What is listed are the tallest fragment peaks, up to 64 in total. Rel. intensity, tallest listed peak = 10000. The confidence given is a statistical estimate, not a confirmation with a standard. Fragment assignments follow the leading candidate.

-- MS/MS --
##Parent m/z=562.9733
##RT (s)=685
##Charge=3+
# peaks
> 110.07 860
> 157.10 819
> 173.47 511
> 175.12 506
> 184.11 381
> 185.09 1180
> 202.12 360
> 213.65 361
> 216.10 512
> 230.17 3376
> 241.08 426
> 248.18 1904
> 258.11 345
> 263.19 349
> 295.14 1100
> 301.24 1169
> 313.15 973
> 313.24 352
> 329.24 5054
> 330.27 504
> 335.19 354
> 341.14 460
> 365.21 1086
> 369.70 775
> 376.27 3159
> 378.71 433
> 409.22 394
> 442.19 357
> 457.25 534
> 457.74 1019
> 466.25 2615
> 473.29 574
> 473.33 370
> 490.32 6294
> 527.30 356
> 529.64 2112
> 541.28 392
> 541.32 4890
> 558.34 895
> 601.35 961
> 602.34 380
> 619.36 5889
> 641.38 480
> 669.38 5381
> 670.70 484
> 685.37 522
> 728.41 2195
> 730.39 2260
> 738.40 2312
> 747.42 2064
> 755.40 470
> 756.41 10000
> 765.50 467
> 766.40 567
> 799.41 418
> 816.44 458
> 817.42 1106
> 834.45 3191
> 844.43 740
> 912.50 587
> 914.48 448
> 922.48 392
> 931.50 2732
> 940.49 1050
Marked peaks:
376.27  y1 +K[+229.1629]
490.32  y2 +N
619.36  y3 +E
747.42  y4 +Q
834.45  y5 +S
931.50  y6 +P
466.25  y6++
329.24  b1 +[+229.1629]-V
541.32  b3 +PD
669.38  b4 +Q
756.41  b5 +S
940.49  b7 +PS
473.29  y2-NH3
601.35  y3-H2O
602.34  y3-NH3
730.39  y4-NH3
365.21  y4-H2O++
816.44  y5-H2O
817.42  y5-NH3
409.22  y5-NH3++
914.48  y6-NH3
457.25  y6-H2O++
457.74  y6-NH3++
738.40  b5-H2O
922.48  b7-H2O
301.24  a1
641.38  a4
728.41  a5
912.50  a7
157.10  SP-CO internal
185.09  SP internal
216.10  QS internal
258.11  QE internal
295.14  QSP-H2O internal
313.15  QSP internal
341.14  PDQ internal
442.19  PSQE internal
230.17  tag ion
Plausible peptides: {"[+229.1629]-VPDQSPSQENK[+229.1629]": "99%"}
Mods: a TMT 6/10/11-plex tag on the N-terminus and a TMT 6/10/11-plex tag on K11 | Error: -0.6 ppm | Bond coverage: 9 of 10 | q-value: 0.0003 | From protein: alpha-1,2-Mannosidase (CTHT_0016550, G0S2A6) | Order not fixed by the main ion series: P2-D3

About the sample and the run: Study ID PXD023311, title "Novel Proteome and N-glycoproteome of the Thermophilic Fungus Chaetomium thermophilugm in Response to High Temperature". Origin (species): Thermochaetoides thermophila. Recorded for this sample: strain: CGMCC 3.17990; material: mycelium; medium: CCM medium; time: 3 days growth; temperature: 30, 50 and 55 °C mixed in one TMT set; fraction: 8. Enzymatic digestion was performed using trypsin. Run on Q Exactive Plus, fragmented with HCD.